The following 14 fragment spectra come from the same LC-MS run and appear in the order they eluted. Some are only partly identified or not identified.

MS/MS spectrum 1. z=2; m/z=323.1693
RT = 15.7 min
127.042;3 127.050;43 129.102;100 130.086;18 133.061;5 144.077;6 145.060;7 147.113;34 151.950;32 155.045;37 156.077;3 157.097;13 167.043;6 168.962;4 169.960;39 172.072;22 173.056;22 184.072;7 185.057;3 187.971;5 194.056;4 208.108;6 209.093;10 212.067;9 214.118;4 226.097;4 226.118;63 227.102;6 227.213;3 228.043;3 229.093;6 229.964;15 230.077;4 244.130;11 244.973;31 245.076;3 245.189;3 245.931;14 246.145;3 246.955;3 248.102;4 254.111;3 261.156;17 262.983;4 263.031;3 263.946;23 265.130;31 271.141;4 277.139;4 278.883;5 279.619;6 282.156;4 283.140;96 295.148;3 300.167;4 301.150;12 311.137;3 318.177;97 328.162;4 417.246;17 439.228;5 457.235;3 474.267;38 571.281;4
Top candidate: GNGVGNK (99%)
Peak identities: 147.113 y1 | 261.156 y2 | 318.177 y3 | 417.246 y4 | 474.267 y5 | 172.072 b2 | 229.093 b3 | 328.162 b4 | 129.102 y1-H2O | 130.086 y1-NH3 | 244.130 y2-NH3 | 300.167 y3-H2O | 301.150 y3-NH3 | 571.281 y6-NH3 | 155.045 b2-NH3 | 212.067 b3-NH3 | 311.137 b4-NH3 | 144.077 a2 | 214.118 int(GVG) | 271.141 int(NGV)

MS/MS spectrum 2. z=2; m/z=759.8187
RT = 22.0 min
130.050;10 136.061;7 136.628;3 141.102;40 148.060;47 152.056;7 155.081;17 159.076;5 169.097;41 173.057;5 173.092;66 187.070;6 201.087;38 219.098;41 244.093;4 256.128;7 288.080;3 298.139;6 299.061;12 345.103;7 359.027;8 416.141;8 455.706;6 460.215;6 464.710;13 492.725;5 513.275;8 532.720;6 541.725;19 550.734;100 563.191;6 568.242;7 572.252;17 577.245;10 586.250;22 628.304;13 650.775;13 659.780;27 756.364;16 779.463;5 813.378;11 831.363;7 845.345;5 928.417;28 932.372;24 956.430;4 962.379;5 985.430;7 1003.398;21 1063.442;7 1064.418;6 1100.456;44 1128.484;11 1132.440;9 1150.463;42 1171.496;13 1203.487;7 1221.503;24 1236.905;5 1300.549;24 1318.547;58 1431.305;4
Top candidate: AEPASTRDGAGDGDAE (99%)
Peak identities: 148.060 y1 | 219.098 y2 | 563.191 y6 | 962.379 y10 | 1063.442 y11 | 1150.463 y12 | 1221.503 y13 | 1318.547 y14 | 659.780 y14(2+) | 201.087 b2 | 298.139 b3 | 956.430 b10 | 1128.484 b12 | 1300.549 b14 | 650.775 b14(2+) | 130.050 y1-H2O | 1132.440 y12-H2O | 1203.487 y13-H2O | 173.092 a2 | 141.102 int(PA-CO) | 159.076 int(AS) | 169.097 int(PA) | 173.057 int(DG) | 187.070 int(DA) | 244.093 int(DGA) | 256.128 int(PAS) | 288.080 int(DGD) | 345.103 int(GDGD) | 460.215 int(STRD) | 513.275 int(PASTR) | 628.304 int(PASTRD)

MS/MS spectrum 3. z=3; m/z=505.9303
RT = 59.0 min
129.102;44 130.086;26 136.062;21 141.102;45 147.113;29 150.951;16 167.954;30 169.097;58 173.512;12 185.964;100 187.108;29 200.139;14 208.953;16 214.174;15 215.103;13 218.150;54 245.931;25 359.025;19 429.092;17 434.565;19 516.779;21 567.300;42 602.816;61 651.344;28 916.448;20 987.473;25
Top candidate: VDPATGVGRTGSAEAK (90%)
Peak identities: 147.113 y1 | 218.150 y2 | 516.779 y11(2+) | 567.300 y12(2+) | 602.816 y13(2+) | 651.344 y14(2+) | 434.565 y14(3+) | 215.103 b2 | 129.102 y1-H2O | 130.086 y1-NH3 | 200.139 y2-H2O | 187.108 a2

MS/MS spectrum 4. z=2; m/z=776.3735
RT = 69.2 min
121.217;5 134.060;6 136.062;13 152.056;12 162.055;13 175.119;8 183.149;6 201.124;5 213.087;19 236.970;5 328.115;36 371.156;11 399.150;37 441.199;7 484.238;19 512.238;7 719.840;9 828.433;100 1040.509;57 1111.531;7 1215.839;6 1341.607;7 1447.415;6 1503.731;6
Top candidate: IPDDAPDPNGSAVQR (90%)
Peak identities: 175.119 y1 | 828.433 y8 | 1040.509 y10 | 1341.607 y13 | 719.840 y14(2+) | 441.199 b4 | 512.238 b5 | 183.149 a2 | 484.238 a5 | 213.087 int(PD) | 328.115 int(PDD) | 399.150 int(PDDA)

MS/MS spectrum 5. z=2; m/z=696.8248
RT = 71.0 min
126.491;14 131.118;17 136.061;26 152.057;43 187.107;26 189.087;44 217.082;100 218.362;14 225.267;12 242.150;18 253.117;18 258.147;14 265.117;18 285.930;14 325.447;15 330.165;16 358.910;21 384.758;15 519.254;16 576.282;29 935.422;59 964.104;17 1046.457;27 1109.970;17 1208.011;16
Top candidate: SELQSGSQGGWEK (90%)
Peak identities: 519.254 y4 | 576.282 y5 | 935.422 y9 | 217.082 b2 | 330.165 b3 | 258.147 y2-H2O | 1046.457 y10-NH3 | 189.087 a2 | 242.150 int(LQ)

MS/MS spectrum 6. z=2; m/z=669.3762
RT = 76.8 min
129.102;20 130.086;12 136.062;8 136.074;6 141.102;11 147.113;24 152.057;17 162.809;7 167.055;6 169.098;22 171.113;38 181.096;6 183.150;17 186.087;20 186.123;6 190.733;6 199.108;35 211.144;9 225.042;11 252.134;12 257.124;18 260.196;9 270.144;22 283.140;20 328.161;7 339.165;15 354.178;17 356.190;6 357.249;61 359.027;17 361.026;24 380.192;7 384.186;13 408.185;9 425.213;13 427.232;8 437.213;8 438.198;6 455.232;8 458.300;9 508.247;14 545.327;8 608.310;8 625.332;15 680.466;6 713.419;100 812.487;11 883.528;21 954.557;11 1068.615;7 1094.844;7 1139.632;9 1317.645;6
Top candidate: GIQEKTILAGGPPG (60%); alternatively something unlisted (40%)
Peak identities: 270.144 y3 | 384.186 y5 | 455.232 y6 | 171.113 b2 | 883.528 b8 | 954.557 b9 | 1068.615 b11 | 252.134 y3-H2O

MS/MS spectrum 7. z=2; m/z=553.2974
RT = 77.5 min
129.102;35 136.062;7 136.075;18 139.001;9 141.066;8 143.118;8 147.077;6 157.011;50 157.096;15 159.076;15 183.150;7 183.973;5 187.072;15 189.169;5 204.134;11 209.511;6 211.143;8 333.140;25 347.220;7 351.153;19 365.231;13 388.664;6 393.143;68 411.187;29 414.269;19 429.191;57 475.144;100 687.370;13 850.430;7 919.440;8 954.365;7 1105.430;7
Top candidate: GVVYDSAPIGK (90%)
Peak identities: 204.134 y2 | 414.269 y4 | 687.370 y7 | 850.430 y8 | 157.096 b2 | 129.102 a2 | 136.075 immonium Y

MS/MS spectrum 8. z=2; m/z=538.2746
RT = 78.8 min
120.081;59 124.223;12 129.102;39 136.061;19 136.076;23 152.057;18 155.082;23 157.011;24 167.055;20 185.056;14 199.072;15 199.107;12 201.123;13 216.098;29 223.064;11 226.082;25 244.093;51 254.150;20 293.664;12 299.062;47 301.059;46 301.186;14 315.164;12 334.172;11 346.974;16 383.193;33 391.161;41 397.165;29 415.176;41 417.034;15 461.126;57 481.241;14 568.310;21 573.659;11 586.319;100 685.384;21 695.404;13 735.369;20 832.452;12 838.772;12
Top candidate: NEFVPGVEGK (65%); alternatively something unlisted (35%)
Peak identities: 586.319 y6 | 293.664 y6(2+) | 685.384 y7 | 832.452 y8 | 244.093 b2 | 391.161 b3 | 129.102 y1-H2O | 315.164 y3-H2O | 568.310 y6-H2O | 226.082 b2-H2O | 216.098 a2 | 254.150 int(VPG) | 383.193 int(PGVE) | 120.081 immonium F

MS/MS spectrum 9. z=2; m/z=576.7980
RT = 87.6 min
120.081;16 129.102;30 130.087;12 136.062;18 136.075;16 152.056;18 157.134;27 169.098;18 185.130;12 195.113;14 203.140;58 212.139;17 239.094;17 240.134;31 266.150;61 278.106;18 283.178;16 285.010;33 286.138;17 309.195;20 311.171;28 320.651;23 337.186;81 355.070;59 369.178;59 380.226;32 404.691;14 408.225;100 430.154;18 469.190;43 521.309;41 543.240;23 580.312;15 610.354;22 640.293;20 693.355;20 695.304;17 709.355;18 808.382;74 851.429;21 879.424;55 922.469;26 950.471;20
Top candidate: IGDEGAPPAAALA (99%)
Peak identities: 203.140 y2 | 610.354 y7 | 286.138 b3 | 543.240 b6 | 640.293 b7 | 808.382 b9 | 879.424 b10 | 950.471 b11 | 185.130 y2-H2O | 851.429 a10 | 240.134 int(PAA) | 266.150 int(APP) | 311.171 int(PAAA) | 337.186 int(APPA) | 408.225 int(PPAAA) | 521.309 int(PPAAAL)

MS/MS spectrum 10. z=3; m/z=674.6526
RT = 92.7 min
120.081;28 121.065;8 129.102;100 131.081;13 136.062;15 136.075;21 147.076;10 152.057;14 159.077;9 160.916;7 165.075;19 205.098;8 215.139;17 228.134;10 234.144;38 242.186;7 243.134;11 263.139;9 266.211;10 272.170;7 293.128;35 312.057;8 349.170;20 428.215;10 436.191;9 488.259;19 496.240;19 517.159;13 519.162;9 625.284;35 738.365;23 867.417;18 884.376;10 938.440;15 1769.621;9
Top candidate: IKGPSGNDGGNSAEIEFDSK (90%)
Peak identities: 234.144 y2 | 349.170 y3 | 496.240 y4 | 625.284 y5 | 738.365 y6 | 867.417 y7 | 938.440 y8 | 242.186 b2 | 129.102 y1-H2O | 120.081 immonium F

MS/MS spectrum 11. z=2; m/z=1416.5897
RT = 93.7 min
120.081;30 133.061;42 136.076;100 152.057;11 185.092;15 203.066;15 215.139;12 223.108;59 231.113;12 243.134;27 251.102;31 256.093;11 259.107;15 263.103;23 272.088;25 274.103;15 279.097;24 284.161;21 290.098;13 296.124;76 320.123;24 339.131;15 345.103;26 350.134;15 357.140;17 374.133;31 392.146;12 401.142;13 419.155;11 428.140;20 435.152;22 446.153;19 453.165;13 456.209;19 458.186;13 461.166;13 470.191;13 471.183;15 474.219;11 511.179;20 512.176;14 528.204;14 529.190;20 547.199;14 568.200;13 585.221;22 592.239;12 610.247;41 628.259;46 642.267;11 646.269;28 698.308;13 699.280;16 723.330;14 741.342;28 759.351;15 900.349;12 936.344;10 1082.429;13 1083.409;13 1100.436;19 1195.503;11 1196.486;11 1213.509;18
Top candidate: GDGDTTVIGGPSGNDGGNSAEIEFDSSYN (90%)
Peak identities: 133.061 y1 | 296.124 y2 | 470.191 y4 | 585.221 y5 | 345.103 b4 | 446.153 b5 | 547.199 b6 | 646.269 b7 | 759.351 b8 | 279.097 y2-NH3 | 453.165 y4-NH3 | 428.140 b5-H2O | 529.190 b6-H2O | 628.259 b7-H2O | 741.342 b8-H2O | 185.092 int(PS) | 203.066 int(DS) | 215.139 int(EI-CO) | 223.108 int(SY-CO) | 243.134 int(EI) | 251.102 int(SY) | 256.093 int(GDT-H2O) | 263.103 int(FD) | 272.088 int(DSS-H2O) | 274.103 int(GDT) | 290.098 int(DSS) | 350.134 int(FDS) | 374.133 int(SGND) | 392.146 int(EFD) | 471.183 int(PSGND) | 528.204 int(PSGNDG) | 120.081 immonium F | 136.076 immonium Y

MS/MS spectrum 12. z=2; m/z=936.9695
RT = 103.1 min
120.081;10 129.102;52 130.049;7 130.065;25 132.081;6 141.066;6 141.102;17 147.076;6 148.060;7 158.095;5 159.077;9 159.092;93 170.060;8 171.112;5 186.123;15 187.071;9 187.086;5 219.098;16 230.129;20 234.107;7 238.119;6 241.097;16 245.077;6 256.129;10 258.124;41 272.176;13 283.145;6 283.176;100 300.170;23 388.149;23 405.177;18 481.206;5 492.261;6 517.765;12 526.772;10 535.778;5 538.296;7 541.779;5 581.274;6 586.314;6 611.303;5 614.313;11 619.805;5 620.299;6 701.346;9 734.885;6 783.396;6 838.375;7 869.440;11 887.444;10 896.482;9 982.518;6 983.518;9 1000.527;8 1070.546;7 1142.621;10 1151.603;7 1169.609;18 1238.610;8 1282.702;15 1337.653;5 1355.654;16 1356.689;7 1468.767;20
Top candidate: GEPGKPGTSTGLSSVIWAE (85%); alternatively something unlisted (15%)
Peak identities: 148.060 y1 | 219.098 y2 | 405.177 y3 | 187.071 b2 | 541.779 b12(2+) | 1468.767 b16 | 734.885 b16(2+) | 130.049 y1-H2O | 1238.610 b14-H2O | 619.805 b14-H2O(2+) | 620.299 b14-NH3(2+) | 1337.653 b15-H2O | 159.077 a2 | 256.129 a3 | 283.176 int(PGK) | 538.296 int(PGKPGT) | 159.092 immonium W

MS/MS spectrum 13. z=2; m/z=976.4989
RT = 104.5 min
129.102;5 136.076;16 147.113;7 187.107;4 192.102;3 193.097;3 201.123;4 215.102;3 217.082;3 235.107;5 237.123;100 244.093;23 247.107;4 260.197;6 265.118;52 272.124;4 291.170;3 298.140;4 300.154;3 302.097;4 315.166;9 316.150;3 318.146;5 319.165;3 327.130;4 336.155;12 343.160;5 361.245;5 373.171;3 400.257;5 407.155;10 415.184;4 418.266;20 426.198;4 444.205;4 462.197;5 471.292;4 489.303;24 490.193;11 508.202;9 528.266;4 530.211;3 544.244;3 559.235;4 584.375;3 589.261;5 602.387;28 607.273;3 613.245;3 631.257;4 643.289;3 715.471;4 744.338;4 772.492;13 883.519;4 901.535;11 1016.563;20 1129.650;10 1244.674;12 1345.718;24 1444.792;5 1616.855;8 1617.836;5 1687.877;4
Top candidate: TYAGDVTDIDEGILAGTLK (99%)
Peak identities: 147.113 y1 | 260.197 y2 | 361.245 y3 | 418.266 y4 | 489.303 y5 | 602.387 y6 | 715.471 y7 | 772.492 y8 | 901.535 y9 | 1016.563 y10 | 1129.650 y11 | 1244.674 y12 | 1345.718 y13 | 1444.792 y14 | 1687.877 y17 | 265.118 b2 | 336.155 b3 | 508.202 b5 | 607.273 b6 | 129.102 y1-H2O | 400.257 y4-H2O | 471.292 y5-H2O | 584.375 y6-H2O | 883.519 y9-H2O | 247.107 b2-H2O | 318.146 b3-H2O | 490.193 b5-H2O | 589.261 b6-H2O | 237.123 a2 | 187.107 int(DV-CO) | 201.123 int(VT) | 215.102 int(DV) | 217.082 int(TD) | 235.107 int(YA) | 244.093 int(AGD) | 272.124 int(GDV) | 298.140 int(DVT-H2O) | 300.154 int(EGI) | 302.097 int(DEG) | 316.150 int(DVT) | 343.160 int(AGDV) | 373.171 int(GDVT) | 407.155 int(YAGD) | 415.184 int(IDEG) | 136.076 immonium Y

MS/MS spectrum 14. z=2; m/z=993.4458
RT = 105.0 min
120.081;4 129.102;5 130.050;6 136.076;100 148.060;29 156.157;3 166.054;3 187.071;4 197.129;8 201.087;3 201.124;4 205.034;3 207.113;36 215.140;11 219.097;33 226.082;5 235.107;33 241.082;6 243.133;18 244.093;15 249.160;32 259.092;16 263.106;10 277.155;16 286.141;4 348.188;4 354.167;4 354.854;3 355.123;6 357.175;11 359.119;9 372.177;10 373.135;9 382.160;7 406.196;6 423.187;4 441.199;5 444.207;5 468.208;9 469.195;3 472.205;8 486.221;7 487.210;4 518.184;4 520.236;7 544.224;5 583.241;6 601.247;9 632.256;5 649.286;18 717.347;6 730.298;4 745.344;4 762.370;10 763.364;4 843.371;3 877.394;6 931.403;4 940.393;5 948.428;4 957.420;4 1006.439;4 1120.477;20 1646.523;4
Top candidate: YIENEIDAGDLEEIYAE (99%)
Peak identities: 148.060 y1 | 219.097 y2 | 382.160 y3 | 277.155 b2 | 406.196 b3 | 520.236 b4 | 649.286 b5 | 762.370 b6 | 877.394 b7 | 948.428 b8 | 1120.477 b10 | 130.050 y1-H2O | 201.087 y2-H2O | 632.256 b5-NH3 | 745.344 b6-NH3 | 931.403 b8-NH3 | 249.160 a2 | 187.071 int(DA) | 207.113 int(YA-CO) | 215.140 int(IE-CO) | 226.082 int(EN-H2O) | 235.107 int(YA) | 241.082 int(EE-H2O) | 243.133 int(IE) | 244.093 int(EN) | 259.092 int(EE) | 286.141 int(GDL) | 354.167 int(LEE-H2O) | 355.123 int(ENE-H2O) | 357.175 int(IEN) | 359.119 int(DAGD) | 372.177 int(LEE) | 373.135 int(ENE) | 472.205 int(NEID) | 486.221 int(IENE) | 136.076 immonium Y

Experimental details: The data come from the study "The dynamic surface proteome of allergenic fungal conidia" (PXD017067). Recorded for this sample: strain: CEA10; material: resting conidia. Proteins were subjected to digestion with trypsin. What were the spectra measured on? Q Exactive.